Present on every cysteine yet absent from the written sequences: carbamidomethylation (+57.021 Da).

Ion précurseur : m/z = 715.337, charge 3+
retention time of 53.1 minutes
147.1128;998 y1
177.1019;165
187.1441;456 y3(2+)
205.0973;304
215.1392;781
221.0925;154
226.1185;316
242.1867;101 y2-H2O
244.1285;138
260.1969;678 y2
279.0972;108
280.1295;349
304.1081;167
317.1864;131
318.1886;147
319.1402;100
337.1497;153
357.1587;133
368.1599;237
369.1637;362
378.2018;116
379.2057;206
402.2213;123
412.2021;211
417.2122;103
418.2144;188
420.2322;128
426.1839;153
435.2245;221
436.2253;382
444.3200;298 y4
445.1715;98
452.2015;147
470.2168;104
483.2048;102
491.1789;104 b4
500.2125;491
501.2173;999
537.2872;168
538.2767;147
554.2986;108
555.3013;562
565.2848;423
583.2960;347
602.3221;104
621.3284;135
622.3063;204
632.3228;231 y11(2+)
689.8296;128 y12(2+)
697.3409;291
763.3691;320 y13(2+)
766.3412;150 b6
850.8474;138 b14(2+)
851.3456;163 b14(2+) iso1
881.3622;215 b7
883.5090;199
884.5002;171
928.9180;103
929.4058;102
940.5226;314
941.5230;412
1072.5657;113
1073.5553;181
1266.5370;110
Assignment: (pyro)-QTYDKFDTNMRSDDALLK
Estimated probability: 90%
PTMs: cyclisation to pyroglutamate on the N-terminus; Formula: C92H142N24O33S; Monoisotopic mass: 2142.9892 Da; Backbone bonds with an ion: 8 of 17; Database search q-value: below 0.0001; Neutral mass: 2142.989 Da

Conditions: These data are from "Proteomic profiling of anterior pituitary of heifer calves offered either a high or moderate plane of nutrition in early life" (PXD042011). The sample comes from Bos taurus. Recorded for this sample: material: anterior pituitary; time: 21 weeks of age. The protein sample was treated with trypsin for digestion. MS2 spectra: HCD, acquired on Q Exactive HF.